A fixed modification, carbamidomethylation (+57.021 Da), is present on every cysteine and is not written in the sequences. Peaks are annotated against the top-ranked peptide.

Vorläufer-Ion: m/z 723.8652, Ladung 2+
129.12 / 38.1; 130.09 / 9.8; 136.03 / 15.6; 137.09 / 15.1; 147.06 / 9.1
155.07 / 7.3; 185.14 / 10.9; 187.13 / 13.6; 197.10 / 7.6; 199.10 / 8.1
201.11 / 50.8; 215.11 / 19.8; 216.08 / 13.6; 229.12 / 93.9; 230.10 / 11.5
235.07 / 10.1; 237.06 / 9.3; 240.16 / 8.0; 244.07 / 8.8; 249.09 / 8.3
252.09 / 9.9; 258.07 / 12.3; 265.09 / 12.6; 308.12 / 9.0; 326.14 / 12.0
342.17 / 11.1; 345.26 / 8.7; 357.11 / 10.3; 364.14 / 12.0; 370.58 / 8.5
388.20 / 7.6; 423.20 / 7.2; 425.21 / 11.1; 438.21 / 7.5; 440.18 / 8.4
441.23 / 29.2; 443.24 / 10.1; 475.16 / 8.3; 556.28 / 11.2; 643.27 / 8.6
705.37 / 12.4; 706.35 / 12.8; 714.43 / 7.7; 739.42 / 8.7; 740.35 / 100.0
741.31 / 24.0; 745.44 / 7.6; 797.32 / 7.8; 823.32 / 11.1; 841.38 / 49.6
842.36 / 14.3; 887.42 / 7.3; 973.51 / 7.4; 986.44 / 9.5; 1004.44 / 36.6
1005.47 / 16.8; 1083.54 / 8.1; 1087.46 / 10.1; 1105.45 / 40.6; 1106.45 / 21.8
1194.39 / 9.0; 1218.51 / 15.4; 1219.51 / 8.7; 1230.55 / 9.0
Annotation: 155.07 y1 +K[Label:13C(6)15N(2)], 441.23 y4 +GTQ, 556.28 y5 +D, 643.27 y6 +S, 740.35 y7 +P, 370.58 y7^2, 841.38 y8 +T, 1004.44 y9 +Y, 1105.45 y10 +T, 1218.51 y11 +I, 229.12 b2 +VE, 342.17 b3 +I, 443.24 b4 +T, 265.09 y2-H2O, 423.20 y4-H2O, 986.44 y9-H2O, 1087.46 y10-H2O, 425.21 b4-H2O, 201.11 a2, 136.03 immonium Y, 741.31 y7 iso1, 842.36 y8 iso1, 1005.47 y9 iso1, 1106.45 y10 iso1, 1219.51 y11 iso1
Rank 1: VEITYTPSDGTQK[Label:13C(6)15N(2)]
Reliability: 99%
Mods: a heavy SILAC label on K13
Theoretical neutral mass: 1445.7129 Da
Precursor error: +2.0 ppm
Cleavages seen: 9 of 12

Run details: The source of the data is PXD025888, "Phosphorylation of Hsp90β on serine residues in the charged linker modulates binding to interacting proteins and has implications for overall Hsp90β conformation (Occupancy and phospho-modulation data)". The analysed material came from Homo sapiens. The instrument in this experiment was Orbitrap Fusion. Fragment m/z values are accurate only to about 0.5.